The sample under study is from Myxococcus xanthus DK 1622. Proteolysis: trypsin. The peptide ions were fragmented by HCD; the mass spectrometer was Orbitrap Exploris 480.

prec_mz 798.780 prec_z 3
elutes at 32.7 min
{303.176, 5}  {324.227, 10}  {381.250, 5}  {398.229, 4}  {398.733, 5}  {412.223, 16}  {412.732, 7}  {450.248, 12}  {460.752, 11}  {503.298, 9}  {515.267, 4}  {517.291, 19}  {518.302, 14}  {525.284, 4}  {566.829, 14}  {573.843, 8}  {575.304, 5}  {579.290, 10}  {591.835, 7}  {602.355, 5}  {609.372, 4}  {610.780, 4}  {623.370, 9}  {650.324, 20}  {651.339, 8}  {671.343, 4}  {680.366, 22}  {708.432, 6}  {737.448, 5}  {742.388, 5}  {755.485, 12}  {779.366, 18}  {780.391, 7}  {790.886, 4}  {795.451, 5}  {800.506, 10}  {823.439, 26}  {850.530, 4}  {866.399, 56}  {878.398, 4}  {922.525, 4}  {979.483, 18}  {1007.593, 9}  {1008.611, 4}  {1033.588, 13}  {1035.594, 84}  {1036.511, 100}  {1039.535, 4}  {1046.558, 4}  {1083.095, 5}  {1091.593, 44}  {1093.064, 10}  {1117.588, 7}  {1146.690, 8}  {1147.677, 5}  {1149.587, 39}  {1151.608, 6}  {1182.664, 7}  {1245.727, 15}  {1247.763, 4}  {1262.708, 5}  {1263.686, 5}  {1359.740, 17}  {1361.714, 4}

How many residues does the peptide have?
The peptide is 22 residues long.

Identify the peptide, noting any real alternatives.
IVPVRGDIGQPLLGLSEAEFQR
Conf.: 90%
Other candidates: none close

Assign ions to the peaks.
ion	m/z
y2	303.18
internal-PLL	324.23
internal-PLLG	381.25
y3	450.25
b10²⁺	518.30
b11²⁺	566.83
y10²⁺	575.30
y4	579.29
b12²⁺	623.37
y5	650.32
y12²⁺	680.37
b14²⁺	708.43
y6	779.37
b8	850.53
y7	866.40
y8	979.48
b10	1035.59
y9	1036.51
b20²⁺	1046.56
y20²⁺	1091.59
y10	1149.59
b12	1245.73
y12	1359.74